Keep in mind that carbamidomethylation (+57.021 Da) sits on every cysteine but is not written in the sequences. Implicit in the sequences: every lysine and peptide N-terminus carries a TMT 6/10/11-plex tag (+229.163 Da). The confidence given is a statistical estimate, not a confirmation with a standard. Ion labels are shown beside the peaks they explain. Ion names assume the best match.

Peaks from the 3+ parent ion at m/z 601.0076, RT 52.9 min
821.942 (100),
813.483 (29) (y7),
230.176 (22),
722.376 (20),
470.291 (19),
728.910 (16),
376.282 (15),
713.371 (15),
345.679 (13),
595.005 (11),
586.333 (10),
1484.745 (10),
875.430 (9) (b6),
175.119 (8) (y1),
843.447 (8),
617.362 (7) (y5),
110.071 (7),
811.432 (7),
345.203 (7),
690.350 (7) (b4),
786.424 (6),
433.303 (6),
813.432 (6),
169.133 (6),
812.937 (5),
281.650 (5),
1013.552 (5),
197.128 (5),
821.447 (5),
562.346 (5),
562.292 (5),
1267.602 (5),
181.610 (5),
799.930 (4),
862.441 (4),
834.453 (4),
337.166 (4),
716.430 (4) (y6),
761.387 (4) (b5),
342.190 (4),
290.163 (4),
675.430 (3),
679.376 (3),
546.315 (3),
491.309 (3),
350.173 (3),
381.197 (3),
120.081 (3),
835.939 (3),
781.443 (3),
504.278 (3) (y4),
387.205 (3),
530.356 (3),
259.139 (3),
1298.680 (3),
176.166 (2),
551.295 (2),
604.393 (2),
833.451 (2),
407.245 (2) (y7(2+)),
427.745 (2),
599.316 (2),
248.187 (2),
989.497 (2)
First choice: M(+15.99)ANQANIPVITLDR
Certainty: very strong
PTMs: oxidation on M1; Monoisotopic mass: 1799.9767 Da; Share of listed intensity explained: 14%; Cleavages seen: 8 of 13; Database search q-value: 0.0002; From protein: Ribose import binding protein RbsB (rbsB, P02925); Position in protein: 102-115; Measured neutral mass: 1800.001 Da; Residues the ladder does not order: M1-Q4, T11-D13

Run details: This sample is of Escherichia coli origin. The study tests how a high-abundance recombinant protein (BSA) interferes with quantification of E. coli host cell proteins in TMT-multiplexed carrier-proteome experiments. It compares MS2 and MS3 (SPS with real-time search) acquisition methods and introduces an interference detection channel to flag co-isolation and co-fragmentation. The proteins were cleaved with trypsin. Spectra from Orbitrap Fusion, fragmentation method HCD.